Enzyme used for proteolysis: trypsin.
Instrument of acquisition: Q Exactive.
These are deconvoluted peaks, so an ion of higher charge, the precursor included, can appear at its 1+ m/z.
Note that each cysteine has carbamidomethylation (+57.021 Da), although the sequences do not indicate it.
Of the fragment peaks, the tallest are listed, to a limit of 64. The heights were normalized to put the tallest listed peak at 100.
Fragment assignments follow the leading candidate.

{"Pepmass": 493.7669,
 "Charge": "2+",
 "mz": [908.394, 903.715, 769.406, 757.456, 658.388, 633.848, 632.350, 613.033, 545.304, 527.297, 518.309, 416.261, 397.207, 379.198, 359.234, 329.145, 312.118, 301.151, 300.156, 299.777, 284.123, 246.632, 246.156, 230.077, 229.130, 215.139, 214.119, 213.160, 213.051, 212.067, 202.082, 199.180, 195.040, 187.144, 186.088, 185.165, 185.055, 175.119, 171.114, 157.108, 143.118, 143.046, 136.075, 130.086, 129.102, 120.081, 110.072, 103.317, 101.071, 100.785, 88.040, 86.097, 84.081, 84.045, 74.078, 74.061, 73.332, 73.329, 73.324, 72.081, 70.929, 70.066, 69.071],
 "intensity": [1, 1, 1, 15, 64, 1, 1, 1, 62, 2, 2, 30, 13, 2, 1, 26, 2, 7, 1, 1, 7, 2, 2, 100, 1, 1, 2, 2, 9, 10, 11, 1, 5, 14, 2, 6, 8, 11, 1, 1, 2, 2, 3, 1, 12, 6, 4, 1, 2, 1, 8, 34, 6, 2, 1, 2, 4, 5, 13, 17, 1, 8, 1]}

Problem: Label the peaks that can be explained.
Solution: {"b2": 230.077, "y6": 658.388, "y5": 545.304, "immonium L/I": 86.097, "y4": 416.261, "b3": 329.145, "immonium V": 72.081, "y7": 757.456, "y1": 175.119, "a2": 202.082, "b2-H2O": 212.067, "b2-NH3": 213.051, "a1": 88.040, "a3": 301.151, "internal VI-CO": 185.165, "y5-H2O": 527.297, "b3-NH3": 312.118, "internal GL-CO": 143.118, "immonium E-H2O": 84.045, "internal VI": 213.160, "internal NV": 214.119, "y2": 246.156, "internal IEG": 300.156, "y2-NH3": 229.130, "y1-H2O": 157.108, "internal GL": 171.114}

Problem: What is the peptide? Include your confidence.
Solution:
1. DNVIEGLAR | very high